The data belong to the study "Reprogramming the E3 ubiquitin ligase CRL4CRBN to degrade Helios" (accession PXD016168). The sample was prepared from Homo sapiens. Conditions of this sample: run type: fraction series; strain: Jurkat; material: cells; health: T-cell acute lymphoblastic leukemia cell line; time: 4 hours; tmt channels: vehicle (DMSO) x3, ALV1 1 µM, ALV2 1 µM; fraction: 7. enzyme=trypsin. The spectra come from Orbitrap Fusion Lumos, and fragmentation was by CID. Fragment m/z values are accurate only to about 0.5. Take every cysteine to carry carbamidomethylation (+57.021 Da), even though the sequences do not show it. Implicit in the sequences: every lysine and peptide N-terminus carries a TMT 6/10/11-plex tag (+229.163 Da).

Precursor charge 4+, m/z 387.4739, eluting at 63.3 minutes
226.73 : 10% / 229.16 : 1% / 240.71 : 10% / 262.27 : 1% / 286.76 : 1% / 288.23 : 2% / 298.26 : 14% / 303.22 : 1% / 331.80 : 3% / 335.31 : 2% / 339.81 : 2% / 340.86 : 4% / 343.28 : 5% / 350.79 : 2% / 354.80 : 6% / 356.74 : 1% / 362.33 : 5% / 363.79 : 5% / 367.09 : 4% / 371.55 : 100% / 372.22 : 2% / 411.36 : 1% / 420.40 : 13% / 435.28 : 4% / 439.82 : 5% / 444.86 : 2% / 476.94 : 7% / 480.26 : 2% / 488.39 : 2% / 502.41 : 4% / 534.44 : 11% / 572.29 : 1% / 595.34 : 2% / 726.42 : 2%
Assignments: y3 +M(+15.99)LR at 435.28; y5++ +PH at 335.31; y6 +G at 726.42; y6++ at 363.79; y7++ +L at 420.40; y8++ +L at 476.94; y9++ +D at 534.44; b1 +L at 343.28; b2++ +H at 240.71; b3++ +D at 298.26; b6++ +LLG at 439.82; b7++ +P at 488.39; b8+++ +H at 371.55
Possible sequences: {"LHDLLGPHM(+15.99)LR": 0.99}
Elemental formula: C66[13C]4H116N19[15N]O17S | Monoisotopic mass: 1545.8653 Da | Mass error: +0.8 ppm | Matched intensity: 76% | Bond coverage: 8 of 10 | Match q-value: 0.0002 | Precursor neutral mass: 1545.866 Da | Order taken from the database: M9-R11